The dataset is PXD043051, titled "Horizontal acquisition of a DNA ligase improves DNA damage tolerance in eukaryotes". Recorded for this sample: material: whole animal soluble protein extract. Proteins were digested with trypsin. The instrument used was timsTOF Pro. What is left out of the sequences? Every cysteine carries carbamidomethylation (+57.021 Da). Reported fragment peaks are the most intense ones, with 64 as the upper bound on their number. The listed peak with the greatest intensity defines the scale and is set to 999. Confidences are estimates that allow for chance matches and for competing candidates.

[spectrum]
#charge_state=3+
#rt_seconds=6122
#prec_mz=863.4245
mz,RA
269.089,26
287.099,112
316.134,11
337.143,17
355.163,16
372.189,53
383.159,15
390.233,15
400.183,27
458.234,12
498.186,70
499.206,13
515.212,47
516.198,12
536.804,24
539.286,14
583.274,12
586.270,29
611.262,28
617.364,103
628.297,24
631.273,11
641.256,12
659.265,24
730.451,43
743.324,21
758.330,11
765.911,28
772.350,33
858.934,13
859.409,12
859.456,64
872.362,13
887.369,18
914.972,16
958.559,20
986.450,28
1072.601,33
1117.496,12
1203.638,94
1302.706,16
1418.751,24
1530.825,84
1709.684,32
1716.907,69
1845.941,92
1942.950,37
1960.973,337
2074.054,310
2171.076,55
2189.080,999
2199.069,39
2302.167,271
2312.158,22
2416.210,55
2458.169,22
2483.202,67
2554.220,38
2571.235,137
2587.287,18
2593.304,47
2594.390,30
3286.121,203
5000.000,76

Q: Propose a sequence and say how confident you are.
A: DGNIDLDEWLDVMNDIIGGLKDK
Confidence in the match: 99%

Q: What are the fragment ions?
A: {"b3-18": 269.09, "b3": 287.10, "a4": 372.19, "b4-17": 383.16, "y3": 390.23, "b4": 400.18, "b5-17": 498.19, "b5": 515.21, "y10^2": 536.80, "b6-17": 611.26, "y6": 617.36, "b6": 628.30, "y7": 730.45, "b7": 743.32, "y14^2": 765.91, "b8": 872.36, "y16-17^2": 914.97, "y9": 958.56, "y10": 1072.60, "y11": 1203.64, "y12": 1302.71, "y14": 1530.83, "y15": 1716.91, "y16": 1845.94, "y17-18": 1942.95, "y17": 1960.97, "y18": 2074.05, "y19-18": 2171.08, "y19": 2189.08, "y20": 2302.17, "y21": 2416.21}